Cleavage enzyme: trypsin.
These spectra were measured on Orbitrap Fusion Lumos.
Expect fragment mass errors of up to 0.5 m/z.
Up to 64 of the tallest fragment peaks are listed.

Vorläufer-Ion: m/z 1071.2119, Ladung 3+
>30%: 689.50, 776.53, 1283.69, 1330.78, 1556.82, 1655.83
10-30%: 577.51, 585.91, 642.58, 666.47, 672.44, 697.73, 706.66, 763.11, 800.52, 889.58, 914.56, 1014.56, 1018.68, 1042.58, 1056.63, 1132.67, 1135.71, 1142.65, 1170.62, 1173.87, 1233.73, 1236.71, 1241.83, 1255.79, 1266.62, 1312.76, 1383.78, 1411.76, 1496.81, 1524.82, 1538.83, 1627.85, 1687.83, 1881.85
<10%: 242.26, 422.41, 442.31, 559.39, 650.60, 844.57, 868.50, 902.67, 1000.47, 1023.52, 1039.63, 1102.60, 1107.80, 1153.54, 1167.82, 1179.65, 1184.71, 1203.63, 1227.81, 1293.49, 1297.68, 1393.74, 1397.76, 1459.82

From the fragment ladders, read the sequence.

Precursor neutral mass is 3210.614 Da (m/z 1071.2119, charge state 3+).

With water plus a proton (19.018) as the starting point, the y ladder from the C-terminus reads:
y ion 422.41: +403.39 = an unresolved gap
y ion 689.50: +267.09 = an unresolved gap
y ion 776.53: +87.03 = S
y ion 889.58: +113.05 = L/I
y ion 1018.68: +129.10 = E
y ion 1132.67: +113.99 = N
y ion 1233.73: +101.06 = T
y ion 1330.78: +97.05 = P
y ion 1459.82: +129.04 = E
y ion 1556.82: +97.00 = P
y ion 1687.83: +131.01 = M
The gap from the last y ion to the whole peptide (MH+) is 1523.79, which corresponds to an unresolved gap

b ions in order from the N-terminus, measured from a proton (1.007):
b ion 559.39: +558.38 = an unresolved gap
b ion 672.44: +113.05 = L/I
b ion 800.52: +128.08 = K/Q
b ion 914.56: +114.04 = N
b ion 1042.58: +128.02 = K/Q
b ion 1170.62: +128.04 = K/Q
b ion 1283.69: +113.07 = L/I
b ion 1411.76: +128.07 = K/Q
b ion 1524.82: +113.06 = L/I
b ion 1655.83: +131.01 = M
b ion 1881.85: +226.02 = a gap that could be E + P, or L/I + L/I

Putting the steps together: [gap 558.38]L(K/Q)N(K/Q)(K/Q)L(K/Q)LMPEPTNELS[gap 267.09][gap 403.39]. This is not a full sequence. Leu and Ile weigh the same, so both are written L.

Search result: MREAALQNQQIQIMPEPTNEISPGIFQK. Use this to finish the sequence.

MREAA weighs 558.258, for the gap of 558.38.
PGI weighs 267.158, for the gap of 267.09.
FQK weighs 403.222, for the gap of 403.39.
Peptide mass: 3210.617 Da (calculated).

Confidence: firm, 99%
Peak identities: 422.41 -> y3 | 559.39 -> b5 | 585.91 -> b10++ | 642.58 -> b11++ | 672.44 -> b6 | 689.50 -> y6 | 706.66 -> b12++ | 763.11 -> b13++ | 776.53 -> y7 | 800.52 -> b7 | 844.57 -> y15++ | 889.58 -> y8 | 914.56 -> b8 | 1000.47 -> y9-H2O | 1014.56 -> a9 | 1018.68 -> y9 | 1042.58 -> b9 | 1132.67 -> y10 | 1142.65 -> a10 | 1170.62 -> b10 | 1233.73 -> y11 | 1266.62 -> b11-NH3 | 1283.69 -> b11 | 1312.76 -> y12-H2O | 1330.78 -> y12 | 1383.78 -> a12 | 1393.74 -> b12-H2O | 1411.76 -> b12 | 1459.82 -> y13 | 1524.82 -> b13 | 1538.83 -> y14-H2O | 1556.82 -> y14 | 1655.83 -> b14 | 1687.83 -> y15 | 1881.85 -> b16